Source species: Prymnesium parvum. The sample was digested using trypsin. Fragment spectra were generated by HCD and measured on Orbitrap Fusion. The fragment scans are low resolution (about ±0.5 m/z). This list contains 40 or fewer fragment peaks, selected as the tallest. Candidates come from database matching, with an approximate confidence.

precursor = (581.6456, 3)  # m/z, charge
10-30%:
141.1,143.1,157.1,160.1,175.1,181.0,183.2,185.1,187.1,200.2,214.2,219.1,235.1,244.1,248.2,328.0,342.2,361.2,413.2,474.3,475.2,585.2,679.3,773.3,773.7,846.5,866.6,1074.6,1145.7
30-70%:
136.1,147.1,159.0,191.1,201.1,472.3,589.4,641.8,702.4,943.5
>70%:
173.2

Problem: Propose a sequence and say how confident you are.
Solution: SLYPHASDVALDLLTK - 0.99

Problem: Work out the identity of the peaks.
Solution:
y1: 147.1
y2: 248.2
y3: 361.2
y3++: 181.0
y4: 474.3
y5: 589.4
y6: 702.4
y10: 1074.6
y11: 1145.7
y12++: 641.8
b2: 201.1
a2: 173.2
Imm-Y: 136.1

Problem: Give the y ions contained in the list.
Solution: y1, y2, y3, y4, y5, y6, y10, y11 and y12.

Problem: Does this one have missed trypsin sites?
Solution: None present.

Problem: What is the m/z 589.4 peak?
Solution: m/z: 589.4 | Ion: y5 | Description: the last 5 residues (DLLTK), charge 1+